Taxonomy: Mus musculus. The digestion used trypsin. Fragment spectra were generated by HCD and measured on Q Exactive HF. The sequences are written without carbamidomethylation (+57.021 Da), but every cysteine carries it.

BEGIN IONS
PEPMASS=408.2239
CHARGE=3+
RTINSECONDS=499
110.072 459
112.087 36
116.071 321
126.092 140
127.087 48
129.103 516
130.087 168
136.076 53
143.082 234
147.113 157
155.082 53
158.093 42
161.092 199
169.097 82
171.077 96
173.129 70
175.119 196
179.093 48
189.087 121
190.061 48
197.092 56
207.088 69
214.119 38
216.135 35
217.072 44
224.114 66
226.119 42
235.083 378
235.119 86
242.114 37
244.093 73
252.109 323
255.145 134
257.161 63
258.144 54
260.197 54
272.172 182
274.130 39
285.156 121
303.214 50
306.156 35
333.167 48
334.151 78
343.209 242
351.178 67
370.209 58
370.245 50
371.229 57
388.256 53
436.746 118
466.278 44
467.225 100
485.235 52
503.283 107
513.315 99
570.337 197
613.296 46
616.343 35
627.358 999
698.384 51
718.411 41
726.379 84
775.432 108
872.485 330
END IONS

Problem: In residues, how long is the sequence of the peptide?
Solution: 11 residues in total.

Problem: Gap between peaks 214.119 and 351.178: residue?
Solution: The separation is 137.059, consistent with histidine (H) at residue mass 137.059.

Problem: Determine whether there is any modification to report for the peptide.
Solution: None.

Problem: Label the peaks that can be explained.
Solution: 110.072 (immonium H), 129.103 (y1-H2O), 130.087 (y1-NH3), 147.113 (y1), 197.092 (b2-NH3), 214.119 (b2), 242.114 (int PGS), 260.197 (y2), 333.167 (b3-H2O), 334.151 (b3-NH3), 351.178 (b3), 370.209 (int PGSK), 370.245 (y3-H2O), 371.229 (y3-NH3), 388.256 (y3), 436.746 (y8++), 485.235 (int PGSKD), 503.283 (y4), 613.296 (int PGSKDQ), 718.411 (y6), 775.432 (y7), 872.485 (y8)

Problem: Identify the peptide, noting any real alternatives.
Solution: VNHPGSKDQLK
Reliability: high
Other contenders: none